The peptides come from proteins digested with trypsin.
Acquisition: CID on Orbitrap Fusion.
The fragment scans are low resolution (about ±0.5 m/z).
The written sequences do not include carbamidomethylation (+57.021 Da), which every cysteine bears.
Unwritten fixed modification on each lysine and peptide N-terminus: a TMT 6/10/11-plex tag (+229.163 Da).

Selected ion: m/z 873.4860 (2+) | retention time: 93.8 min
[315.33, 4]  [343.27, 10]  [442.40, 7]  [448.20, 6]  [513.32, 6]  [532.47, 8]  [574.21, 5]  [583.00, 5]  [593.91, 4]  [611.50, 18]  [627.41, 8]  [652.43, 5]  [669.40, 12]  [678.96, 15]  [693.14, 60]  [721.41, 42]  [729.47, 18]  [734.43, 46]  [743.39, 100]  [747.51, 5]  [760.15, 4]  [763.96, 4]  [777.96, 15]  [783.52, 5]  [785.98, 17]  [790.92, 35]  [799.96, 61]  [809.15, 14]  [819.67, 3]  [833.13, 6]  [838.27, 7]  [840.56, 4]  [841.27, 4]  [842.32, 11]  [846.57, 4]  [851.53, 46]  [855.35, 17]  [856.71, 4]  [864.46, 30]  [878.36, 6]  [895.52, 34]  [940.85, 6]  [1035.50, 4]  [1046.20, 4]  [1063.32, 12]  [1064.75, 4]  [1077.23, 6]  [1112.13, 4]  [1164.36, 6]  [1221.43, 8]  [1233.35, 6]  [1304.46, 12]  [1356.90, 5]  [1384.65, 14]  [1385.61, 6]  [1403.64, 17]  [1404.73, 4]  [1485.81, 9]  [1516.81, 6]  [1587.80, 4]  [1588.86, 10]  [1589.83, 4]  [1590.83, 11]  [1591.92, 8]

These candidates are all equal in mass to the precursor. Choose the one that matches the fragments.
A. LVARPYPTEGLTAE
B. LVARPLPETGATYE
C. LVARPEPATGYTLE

LVARPEPATGYTLE, option C. Matched ions (b and y): 11 for A, 10 for B and 22 for C.

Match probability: 99%
Peak assignments:
* 743.39 = b12^2+
* 799.96 = b13^2+
* 693.14 = b11^2+
* 851.53 = y8
* 895.52 = b6
* 864.46 = p-H2O^2+
* 611.50 = b10^2+
* 1403.64 = y13
* 1384.65 = b11
* 669.40 = b4
* 1304.46 = y12
* 1063.32 = b8
* 343.27 = b1
* 1485.81 = b12
* 532.47 = b8^2+
* 442.40 = b2
* 513.32 = b3
* 878.36 = b6-NH3
* 1233.35 = y11
* 652.43 = b4-NH3
* 315.33 = a1
* 1035.50 = a8
* 1404.73 = y13 M+1